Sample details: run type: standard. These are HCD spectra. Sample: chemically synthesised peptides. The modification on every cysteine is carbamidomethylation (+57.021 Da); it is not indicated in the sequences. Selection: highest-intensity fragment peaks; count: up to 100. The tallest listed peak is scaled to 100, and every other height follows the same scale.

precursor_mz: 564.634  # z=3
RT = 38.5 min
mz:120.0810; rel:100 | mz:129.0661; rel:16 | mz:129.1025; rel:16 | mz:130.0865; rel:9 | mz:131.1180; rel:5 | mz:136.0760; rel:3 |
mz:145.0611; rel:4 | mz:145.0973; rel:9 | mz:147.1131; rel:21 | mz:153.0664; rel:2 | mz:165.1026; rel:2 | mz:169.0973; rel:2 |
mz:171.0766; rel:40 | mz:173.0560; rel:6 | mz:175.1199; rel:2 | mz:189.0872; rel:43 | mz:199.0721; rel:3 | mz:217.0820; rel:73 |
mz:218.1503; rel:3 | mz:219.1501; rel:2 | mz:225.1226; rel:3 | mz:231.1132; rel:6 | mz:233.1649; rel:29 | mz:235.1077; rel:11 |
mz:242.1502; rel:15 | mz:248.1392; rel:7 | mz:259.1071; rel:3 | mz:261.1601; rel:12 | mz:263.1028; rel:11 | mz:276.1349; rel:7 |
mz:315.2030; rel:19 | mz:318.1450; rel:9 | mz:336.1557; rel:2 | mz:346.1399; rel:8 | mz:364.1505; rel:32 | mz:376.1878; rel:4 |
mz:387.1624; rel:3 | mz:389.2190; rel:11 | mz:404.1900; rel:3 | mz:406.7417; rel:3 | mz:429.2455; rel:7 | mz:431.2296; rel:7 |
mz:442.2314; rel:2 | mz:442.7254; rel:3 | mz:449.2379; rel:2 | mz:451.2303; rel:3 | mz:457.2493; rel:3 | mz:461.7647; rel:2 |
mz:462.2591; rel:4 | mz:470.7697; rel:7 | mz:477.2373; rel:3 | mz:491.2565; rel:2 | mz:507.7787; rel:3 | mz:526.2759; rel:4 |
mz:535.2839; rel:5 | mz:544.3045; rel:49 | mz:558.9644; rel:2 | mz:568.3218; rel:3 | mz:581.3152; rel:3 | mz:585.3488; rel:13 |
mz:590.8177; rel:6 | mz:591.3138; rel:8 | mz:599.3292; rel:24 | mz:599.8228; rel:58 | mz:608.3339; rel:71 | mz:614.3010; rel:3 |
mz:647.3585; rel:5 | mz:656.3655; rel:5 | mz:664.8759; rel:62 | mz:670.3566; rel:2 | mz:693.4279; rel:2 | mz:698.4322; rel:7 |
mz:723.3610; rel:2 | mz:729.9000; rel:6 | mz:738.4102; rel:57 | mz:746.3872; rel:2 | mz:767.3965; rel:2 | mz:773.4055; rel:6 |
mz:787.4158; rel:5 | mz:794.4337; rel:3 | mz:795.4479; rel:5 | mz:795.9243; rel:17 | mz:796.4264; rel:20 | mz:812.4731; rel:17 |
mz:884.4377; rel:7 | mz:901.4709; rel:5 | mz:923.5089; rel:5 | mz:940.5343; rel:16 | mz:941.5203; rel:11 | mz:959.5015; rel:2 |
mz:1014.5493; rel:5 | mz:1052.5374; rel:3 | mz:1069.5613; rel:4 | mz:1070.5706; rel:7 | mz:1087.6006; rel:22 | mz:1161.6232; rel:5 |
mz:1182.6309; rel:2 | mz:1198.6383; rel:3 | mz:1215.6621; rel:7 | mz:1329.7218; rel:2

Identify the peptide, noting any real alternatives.
TDFLQFQNLRNPAK (99%)

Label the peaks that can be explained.
F immonium = 120.0810, y1-H2O = 129.1025, y1-NH3 = 130.0865, y1 = 147.1131, internal PA = 169.0973, a2 = 189.0872, b2-H2O = 199.0721, b2 = 217.0820, y2 = 218.1503, internal FL-CO = 233.1649, internal DF-CO = 235.1077, internal LQ = 242.1502, internal QF-CO = 248.1392, internal FL = 261.1601, internal DF = 263.1028, internal QF = 276.1349, y3 = 315.2030, a3 = 336.1557, b3-H2O = 346.1399, b3 = 364.1505, internal DFL = 376.1878, internal FLQ = 389.2190, internal QFQ = 404.1900, y7(2+) = 406.7417, y4 = 429.2455, a4 = 449.2379, y8-NH3(2+) = 462.2591, y8(2+) = 470.7697, b4 = 477.2373, y9(2+) = 544.3045, precursor-NH3(3+) = 558.9644, y5-NH3 = 568.3218, y5 = 585.3488, y10-NH3(2+) = 599.8228, y10(2+) = 608.3339, y11-NH3(2+) = 656.3655, y11(2+) = 664.8759, y6 = 698.4322, y12-NH3(2+) = 729.9000, y12(2+) = 738.4102, y13-NH3(2+) = 787.4158, y7-NH3 = 795.4479, y13(2+) = 795.9243, y13(2+) 13C = 796.4264, y7 = 812.4731, y8-NH3 = 923.5089, y8 = 940.5343, y9-NH3 = 1070.5706, y9 = 1087.6006, y10-NH3 = 1198.6383, y10 = 1215.6621

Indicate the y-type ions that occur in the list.
y1, y2, y3, y4, y5, y6, y7, y8, y9, y10, y11, y12 and y13.

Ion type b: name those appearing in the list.
b2, b3 and b4.

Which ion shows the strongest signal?
m/z 120.0810 = F immonium; the immonium ion of phenylalanine.